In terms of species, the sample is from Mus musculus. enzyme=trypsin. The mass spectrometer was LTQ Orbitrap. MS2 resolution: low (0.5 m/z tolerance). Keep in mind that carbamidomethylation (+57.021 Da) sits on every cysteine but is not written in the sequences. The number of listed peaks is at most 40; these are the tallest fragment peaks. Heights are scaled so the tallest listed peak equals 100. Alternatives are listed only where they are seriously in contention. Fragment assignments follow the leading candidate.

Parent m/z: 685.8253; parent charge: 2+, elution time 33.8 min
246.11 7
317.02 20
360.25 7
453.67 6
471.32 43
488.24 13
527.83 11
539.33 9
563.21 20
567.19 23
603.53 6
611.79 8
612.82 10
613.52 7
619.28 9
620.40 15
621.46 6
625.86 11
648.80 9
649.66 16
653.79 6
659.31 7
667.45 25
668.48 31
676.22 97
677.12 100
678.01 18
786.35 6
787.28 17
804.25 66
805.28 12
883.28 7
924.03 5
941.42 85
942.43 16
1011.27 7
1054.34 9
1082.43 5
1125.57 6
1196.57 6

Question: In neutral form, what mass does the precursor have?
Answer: The expression (m/z − 1.00728) × 2 evaluates to 1369.636 Da.

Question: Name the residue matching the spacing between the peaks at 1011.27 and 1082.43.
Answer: Observed difference: 71.16. Matching residue: alanine (A). Residue mass: 71.04.

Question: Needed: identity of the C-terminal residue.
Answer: R (arginine).

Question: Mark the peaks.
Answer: 360.25 is y3; 488.24 is y4; 619.28 is y5; 676.22 is y6; 804.25 is y7; 941.42 is y8; 471.32 is y8(2+); 1054.34 is y9; 527.83 is y9(2+); 1125.57 is y10; 563.21 is y10(2+); 620.40 is y11(2+); 246.11 is b2; 317.02 is b3; 567.19 is b5; 883.28 is b8; 1011.27 is b9; 1082.43 is b10; 1196.57 is b11; 659.31 is y6-17; 786.35 is y7-18; 787.28 is y7-17; 539.33 is a5; 677.12 is parent-18(2+); 805.28 is y7+i; 942.43 is y8+i

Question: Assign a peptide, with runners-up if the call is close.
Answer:
1. MNALHQGMQANR, probability 99%

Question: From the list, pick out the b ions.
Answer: b2, b3, b5, b8, b9, b10 and b11.